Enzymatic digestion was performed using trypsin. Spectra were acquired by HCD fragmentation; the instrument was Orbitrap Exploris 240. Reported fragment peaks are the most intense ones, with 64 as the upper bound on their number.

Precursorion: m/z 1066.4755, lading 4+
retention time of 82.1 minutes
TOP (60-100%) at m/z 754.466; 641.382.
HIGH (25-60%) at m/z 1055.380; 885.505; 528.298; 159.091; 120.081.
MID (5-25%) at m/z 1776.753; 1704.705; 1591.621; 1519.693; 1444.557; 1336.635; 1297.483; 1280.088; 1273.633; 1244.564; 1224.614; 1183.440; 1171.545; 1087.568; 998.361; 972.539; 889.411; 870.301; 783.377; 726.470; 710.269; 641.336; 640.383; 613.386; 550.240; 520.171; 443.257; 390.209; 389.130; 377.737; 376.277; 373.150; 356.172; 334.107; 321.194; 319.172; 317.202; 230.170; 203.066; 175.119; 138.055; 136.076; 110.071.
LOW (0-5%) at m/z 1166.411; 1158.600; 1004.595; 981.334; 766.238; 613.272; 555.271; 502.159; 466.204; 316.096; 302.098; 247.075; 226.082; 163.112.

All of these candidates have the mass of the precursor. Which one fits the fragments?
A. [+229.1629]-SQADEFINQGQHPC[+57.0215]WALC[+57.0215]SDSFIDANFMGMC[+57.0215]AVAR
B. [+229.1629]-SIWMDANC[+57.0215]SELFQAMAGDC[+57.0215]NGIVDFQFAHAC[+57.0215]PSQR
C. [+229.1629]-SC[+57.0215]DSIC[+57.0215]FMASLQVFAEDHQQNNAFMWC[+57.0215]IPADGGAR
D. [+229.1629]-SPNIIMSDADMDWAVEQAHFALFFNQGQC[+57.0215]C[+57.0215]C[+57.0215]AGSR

Best fit: D

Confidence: 99%
Fragment matches:
m/z 110.07: imm. H
m/z 120.08: imm. F
m/z 159.09: imm. W
m/z 175.12: y1
m/z 203.07: int(SD)
m/z 230.17: tag ion
m/z 247.08: int(DM)
m/z 302.10: int(DAD)
m/z 316.10: int(MSD-18)
m/z 317.20: b1
m/z 319.17: y3
m/z 334.11: int(MSD)
m/z 356.17: int(AHF)
m/z 373.15: int(DWA)
m/z 389.13: int(SDAD)
m/z 390.21: y4
m/z 466.20: int(EQAH)
m/z 528.30: b3
m/z 550.24: y5
m/z 613.39: a4
m/z 641.38: b4
m/z 710.27: y6
m/z 726.47: a5
m/z 754.47: b5
m/z 870.30: y7
m/z 885.51: b6
m/z 972.54: b7
m/z 981.33: y8-17
m/z 998.36: y8
m/z 1055.38: y9
m/z 1087.57: b8
m/z 1158.60: b9
m/z 1166.41: y10-17
m/z 1183.44: y10
m/z 1273.63: b10
m/z 1280.09: b21^2
m/z 1297.48: y11
m/z 1336.64: b22^2
m/z 1444.56: y12
m/z 1519.69: b12
m/z 1591.62: y13
m/z 1704.71: y14